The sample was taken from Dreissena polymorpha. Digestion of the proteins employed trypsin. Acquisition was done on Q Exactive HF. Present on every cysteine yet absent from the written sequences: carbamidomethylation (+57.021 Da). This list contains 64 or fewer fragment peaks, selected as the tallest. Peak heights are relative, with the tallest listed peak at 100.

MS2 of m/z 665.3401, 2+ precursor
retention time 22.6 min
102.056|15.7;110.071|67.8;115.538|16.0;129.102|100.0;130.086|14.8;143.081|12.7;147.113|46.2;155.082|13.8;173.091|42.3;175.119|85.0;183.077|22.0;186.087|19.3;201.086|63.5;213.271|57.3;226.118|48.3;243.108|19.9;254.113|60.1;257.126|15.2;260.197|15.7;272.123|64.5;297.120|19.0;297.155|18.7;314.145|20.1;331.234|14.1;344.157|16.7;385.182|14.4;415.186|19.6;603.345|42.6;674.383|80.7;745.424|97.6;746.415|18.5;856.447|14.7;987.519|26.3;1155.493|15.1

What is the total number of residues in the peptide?
14 amino acid residues.

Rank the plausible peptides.
EAAANQAASNAAIK
Confidence: very high, 99%

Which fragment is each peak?
102.056 is a1 | 129.102 is y1-H2O | 130.086 is y1-NH3 | 143.081 is internal-AA | 147.113 is y1 | 173.091 is a2 | 183.077 is b2-H2O | 186.087 is internal-AN | 201.086 is b2 | 243.108 is internal-NQ | 254.113 is b3-H2O | 257.126 is internal-AAN | 260.197 is y2 | 272.123 is b3 | 314.145 is internal-ANQ | 331.234 is y3 | 344.157 is internal-AASN | 385.182 is internal-AANQ | 603.345 is y6 | 674.383 is y7 | 745.424 is y8 | 856.447 is y9-NH3 | 987.519 is y10